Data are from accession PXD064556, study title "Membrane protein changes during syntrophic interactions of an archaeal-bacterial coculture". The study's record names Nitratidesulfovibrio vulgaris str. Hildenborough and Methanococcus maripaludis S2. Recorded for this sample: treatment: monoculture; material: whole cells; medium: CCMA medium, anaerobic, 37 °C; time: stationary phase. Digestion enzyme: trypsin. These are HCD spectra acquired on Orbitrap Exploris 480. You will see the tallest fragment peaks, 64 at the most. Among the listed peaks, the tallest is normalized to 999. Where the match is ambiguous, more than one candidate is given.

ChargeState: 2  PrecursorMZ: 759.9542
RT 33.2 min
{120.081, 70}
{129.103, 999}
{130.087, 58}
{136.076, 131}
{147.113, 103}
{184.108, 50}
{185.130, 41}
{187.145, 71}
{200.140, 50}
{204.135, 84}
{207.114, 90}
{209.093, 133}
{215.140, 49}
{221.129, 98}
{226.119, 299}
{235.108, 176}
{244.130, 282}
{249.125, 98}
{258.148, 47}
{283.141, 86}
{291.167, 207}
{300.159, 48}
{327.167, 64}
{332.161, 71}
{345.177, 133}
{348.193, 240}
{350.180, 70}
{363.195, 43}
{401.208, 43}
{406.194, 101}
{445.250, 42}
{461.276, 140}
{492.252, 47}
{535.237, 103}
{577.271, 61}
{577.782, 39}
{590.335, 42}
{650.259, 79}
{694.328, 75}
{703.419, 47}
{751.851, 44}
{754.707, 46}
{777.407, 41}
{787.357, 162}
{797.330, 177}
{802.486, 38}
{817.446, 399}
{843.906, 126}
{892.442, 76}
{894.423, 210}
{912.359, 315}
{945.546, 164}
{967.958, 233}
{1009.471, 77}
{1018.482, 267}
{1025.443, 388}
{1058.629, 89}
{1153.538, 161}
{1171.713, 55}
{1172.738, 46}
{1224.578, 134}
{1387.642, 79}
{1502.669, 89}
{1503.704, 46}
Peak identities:
  147.113 y(1)+ +K
  817.446 y(7)+
  945.546 y(8)+ +K
  1058.629 y(9)+ +I
  1171.713 y(10)+ +L
  235.108 b(2)+ +AY
  348.193 b(3)+ +I
  461.276 b(4)+ +L
  129.103 y(1)-H2O+
  130.087 y(1)-NH3+
  258.148 y(2)-H2O+
  345.177 y(3)-H2O+
  207.114 a(2)+
  120.081 F immonium
  136.076 Y immonium
Interpretation: AYILIKPPFISEK - 99%
Calculated monoisotopic mass: 1517.8858 Da
Precursor mass error: +5.3 ppm
Cleavages seen: 6 of 12
Protein match: Elp3/MiaA/NifB-like radical SAM core domain-containing protein (MMP1014, Q6LYH7)
Protein positions: 205-217
Precursor neutral mass: 1517.894 Da
Residues the ladder does not order: A1-Y2, P7-E12
Probably mixed in: DKTFTIADYAKLDFDEDSGK [z=3] - y(2)+ 204.135, b(2)+ 244.130, y(3)+ 291.167, y(4)+ 406.194, y(5)+ 535.237, y(7)+ 797.330, b(8)+ 892.442, y(8)+ 912.359, y(9)+ 1025.443, y(10)+ 1153.538, y(11)+ 1224.578, y(12)+ 1387.642, y(13)+ 1502.669